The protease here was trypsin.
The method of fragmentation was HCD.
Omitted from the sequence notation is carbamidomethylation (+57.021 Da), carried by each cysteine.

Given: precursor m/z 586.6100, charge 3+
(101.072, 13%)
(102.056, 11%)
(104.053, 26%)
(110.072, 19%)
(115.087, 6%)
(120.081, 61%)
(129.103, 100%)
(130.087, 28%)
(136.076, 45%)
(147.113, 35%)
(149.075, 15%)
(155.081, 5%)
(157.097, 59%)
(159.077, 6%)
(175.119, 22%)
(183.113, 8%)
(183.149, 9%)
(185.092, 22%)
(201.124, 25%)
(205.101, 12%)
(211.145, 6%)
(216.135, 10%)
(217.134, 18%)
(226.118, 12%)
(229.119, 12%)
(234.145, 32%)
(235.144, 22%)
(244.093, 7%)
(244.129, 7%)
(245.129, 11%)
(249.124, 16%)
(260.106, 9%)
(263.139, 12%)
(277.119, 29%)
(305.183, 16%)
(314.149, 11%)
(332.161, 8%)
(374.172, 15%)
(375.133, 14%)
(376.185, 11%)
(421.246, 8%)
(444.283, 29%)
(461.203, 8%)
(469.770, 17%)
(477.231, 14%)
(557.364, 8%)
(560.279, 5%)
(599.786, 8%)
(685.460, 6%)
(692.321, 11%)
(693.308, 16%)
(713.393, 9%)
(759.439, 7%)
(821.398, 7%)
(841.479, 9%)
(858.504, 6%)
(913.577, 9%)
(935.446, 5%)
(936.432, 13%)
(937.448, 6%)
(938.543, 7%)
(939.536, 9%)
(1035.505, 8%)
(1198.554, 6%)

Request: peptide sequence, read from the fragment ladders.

At charge 3+, a precursor m/z of 586.6100 gives a neutral mass of 1756.808 Da.

y fragments, read from the C-terminus, starting with one water and one proton (19.018):
y1 147.113: +128.095 = K
y2 234.145: +87.032 = S
y3 305.183: +71.038 = A
y5 477.231: +172.048 = perhaps D + G (order unknown)
y7 693.308: +216.077 = perhaps D + T, or E + S (order unknown)
y8 821.398: +128.090 = K
y9 936.432: +115.034 = D
y10 1035.505: +99.073 = V
y11 1198.554: +163.049 = Y
Gap between the last y ion and the whole peptide (MH+): 559.26 = residues not identified by this step

b ladder, starting at 1.007 for a proton, read from the N-terminus:
b2 185.092: +184.085 = perhaps P + S (order unknown)
b3 332.161: +147.069 = F
b4 461.203: +129.042 = E
b5 560.279: +99.076 = V

Partial sequence: <184.085>FEVYVDK<216.077><172.048>ASK.

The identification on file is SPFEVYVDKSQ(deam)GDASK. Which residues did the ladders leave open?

184.085 = SP (calculated 184.085)
216.077 = SQ(deam) (calculated 216.075)
172.048 = GD (calculated 172.048)
Whole peptide: calculated 1756.816 Da, measured 1756.808.

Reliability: 99%
Peak identities:
y1	147.113
y2	234.145
y3	305.183
y5	477.231
y7	693.308
y8	821.398
y9	936.432
y10	1035.505
y11	1198.554
y11++	599.786
b2	185.092
b3	332.161
b4	461.203
b5	560.279
y1-H2O	129.103
y1-NH3	130.087
y2-H2O	216.135
b3-H2O	314.149
a2	157.097
int(AS)	159.077
int(EV-CO)	201.124
int(PF-CO)	217.134
int(EV)	229.119
int(VY-CO)	235.144
int(GDA)	244.093
int(DK)	244.129
int(PF)	245.129
int(FE-CO)	249.124
int(VY)	263.139
int(FE)	277.119
int(PFE)	374.172
int(FEV)	376.185
immonium E	102.056
immonium F	120.081
immonium Y	136.076